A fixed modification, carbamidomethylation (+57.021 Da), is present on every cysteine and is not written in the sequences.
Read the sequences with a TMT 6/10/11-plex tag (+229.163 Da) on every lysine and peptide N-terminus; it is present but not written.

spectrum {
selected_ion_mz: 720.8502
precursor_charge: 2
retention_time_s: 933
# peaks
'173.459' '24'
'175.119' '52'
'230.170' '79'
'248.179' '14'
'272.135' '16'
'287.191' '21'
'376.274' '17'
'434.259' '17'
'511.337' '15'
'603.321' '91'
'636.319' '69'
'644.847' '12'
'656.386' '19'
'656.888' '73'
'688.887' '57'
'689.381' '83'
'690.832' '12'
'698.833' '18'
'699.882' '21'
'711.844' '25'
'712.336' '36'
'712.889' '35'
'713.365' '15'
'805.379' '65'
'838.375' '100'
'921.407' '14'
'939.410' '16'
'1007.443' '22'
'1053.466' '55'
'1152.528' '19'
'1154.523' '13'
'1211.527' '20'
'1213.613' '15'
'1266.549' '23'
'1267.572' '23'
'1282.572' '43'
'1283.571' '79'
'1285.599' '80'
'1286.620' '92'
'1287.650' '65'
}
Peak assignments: 175.119 -> y1 +R; 603.321 -> y5; 805.379 -> y7 +SD; 1007.443 -> y9 +SD; 287.191 -> b1 +G; 434.259 -> b2 +F; 636.319 -> b4 +SD; 838.375 -> b6 +SD; 1053.466 -> b8 +TN; 1152.528 -> b9 +V; 272.135 -> y2-NH3; 921.407 -> b7-H2O; 711.844 -> precursor-H2O²⁺; 712.336 -> precursor-NH3²⁺; 230.170 -> tag ion
Suggested sequence: GFSDSDTNVNR, probability 99%
Mods: only the fixed ones
Elemental formula: C56[13C]4H94N17[15N]O23
Precursor error: +1.0 ppm
Share of listed intensity explained: 44%
Measured neutral mass: 1439.686 Da
Order not shown by the fragments: S3-D4, S5-D6, T7-N8

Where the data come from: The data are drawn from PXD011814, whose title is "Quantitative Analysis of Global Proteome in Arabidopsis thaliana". Organism(s): Arabidopsis thaliana. Recorded for this sample: material: seedling. For digestion, trypsin was used. For these measurements the instrument was Q Exactive and fragmentation was done by HCD.